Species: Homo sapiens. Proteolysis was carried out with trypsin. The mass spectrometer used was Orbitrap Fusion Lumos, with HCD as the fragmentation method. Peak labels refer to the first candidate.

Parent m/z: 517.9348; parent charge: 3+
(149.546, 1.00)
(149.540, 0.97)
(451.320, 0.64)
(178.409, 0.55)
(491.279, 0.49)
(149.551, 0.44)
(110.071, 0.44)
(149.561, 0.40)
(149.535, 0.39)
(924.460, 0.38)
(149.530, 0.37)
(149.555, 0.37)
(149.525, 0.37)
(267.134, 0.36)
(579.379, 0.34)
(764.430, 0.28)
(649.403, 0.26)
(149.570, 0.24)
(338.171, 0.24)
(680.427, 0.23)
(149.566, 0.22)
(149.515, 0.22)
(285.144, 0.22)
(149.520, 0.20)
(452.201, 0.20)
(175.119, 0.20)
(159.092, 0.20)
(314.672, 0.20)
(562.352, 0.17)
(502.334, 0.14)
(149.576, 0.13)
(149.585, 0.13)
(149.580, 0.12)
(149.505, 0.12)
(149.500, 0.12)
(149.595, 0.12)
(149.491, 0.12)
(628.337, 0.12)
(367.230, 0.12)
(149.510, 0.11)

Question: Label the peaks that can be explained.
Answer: 175.119 (y1) | 502.334 (y4) | 649.403 (y5) | 764.430 (y6) | 924.460 (y7) | 491.279 (b2) | 628.337 (b3) | 314.672 (b3^2+) | 452.201 (b5^2+) | 110.071 (imm. H)

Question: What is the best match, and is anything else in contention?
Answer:
* [+304.2071]-GEHC[+57.0215]DFTILR | 0.99